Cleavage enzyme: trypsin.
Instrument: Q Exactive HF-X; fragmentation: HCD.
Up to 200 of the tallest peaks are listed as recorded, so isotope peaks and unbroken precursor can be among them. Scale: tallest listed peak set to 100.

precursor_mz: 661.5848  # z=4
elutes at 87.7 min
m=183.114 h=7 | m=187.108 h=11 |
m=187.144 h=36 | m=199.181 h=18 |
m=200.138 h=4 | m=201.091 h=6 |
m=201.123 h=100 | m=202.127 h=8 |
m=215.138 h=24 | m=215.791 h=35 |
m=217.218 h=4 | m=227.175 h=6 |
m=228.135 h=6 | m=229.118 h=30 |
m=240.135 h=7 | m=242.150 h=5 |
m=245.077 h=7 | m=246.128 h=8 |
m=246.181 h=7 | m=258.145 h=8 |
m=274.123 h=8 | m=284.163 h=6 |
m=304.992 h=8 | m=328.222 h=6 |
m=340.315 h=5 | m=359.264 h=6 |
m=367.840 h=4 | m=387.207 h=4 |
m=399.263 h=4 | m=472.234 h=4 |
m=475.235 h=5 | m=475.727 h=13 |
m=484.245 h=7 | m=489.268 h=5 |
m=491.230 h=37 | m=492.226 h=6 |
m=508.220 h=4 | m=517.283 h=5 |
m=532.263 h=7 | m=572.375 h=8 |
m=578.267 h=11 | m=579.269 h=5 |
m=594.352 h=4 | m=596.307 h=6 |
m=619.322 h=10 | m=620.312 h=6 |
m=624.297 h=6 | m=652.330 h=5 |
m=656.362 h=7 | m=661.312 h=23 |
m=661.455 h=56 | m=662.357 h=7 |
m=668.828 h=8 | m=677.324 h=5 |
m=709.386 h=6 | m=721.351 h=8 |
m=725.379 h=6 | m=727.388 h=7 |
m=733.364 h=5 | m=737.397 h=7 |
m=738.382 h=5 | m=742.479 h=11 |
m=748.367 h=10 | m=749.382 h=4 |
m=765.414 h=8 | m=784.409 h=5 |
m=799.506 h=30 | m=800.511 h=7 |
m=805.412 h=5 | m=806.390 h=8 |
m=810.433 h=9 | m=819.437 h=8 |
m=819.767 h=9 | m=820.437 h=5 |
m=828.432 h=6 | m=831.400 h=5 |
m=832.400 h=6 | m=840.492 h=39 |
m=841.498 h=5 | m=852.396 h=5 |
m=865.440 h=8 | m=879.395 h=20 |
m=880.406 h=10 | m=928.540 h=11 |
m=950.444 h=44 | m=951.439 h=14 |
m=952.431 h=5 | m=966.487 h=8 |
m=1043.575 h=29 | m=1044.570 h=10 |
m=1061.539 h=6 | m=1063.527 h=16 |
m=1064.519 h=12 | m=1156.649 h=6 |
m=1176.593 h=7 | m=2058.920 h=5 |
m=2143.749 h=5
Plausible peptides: {"DILQNHMIQTLC[Carbamidomethyl]LIAMEKPC[Carbamidomethyl]SK": "99%"}
PTMs: carbamidomethylation on C12 and carbamidomethylation on C20
Calculated monoisotopic mass: 2642.3053 Da
Precursor error: +1.8 ppm
Bond coverage: 12 of 21
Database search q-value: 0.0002
Stretches of unproven order: D1-I2, L3-H6, I8-T10, P19-K22
Annotated peaks:
- 491.23: y4
- 619.32: y5
- 748.37: y6
- 879.40: y7
- 950.44: y8
- 475.73: y8 2+
- 1063.53: y9
- 532.26: y9 2+
- 1176.59: y10
- 668.83: y11 2+
- 725.38: y12 2+
- 229.12: b2
- 721.35: b6
- 852.40: b7
- 831.40: y14-NH3 2+
- 201.12: a2
- 387.21: internal LC[Carbamidomethyl]L
- 202.13: a2 iso1
- 880.41: y7 iso1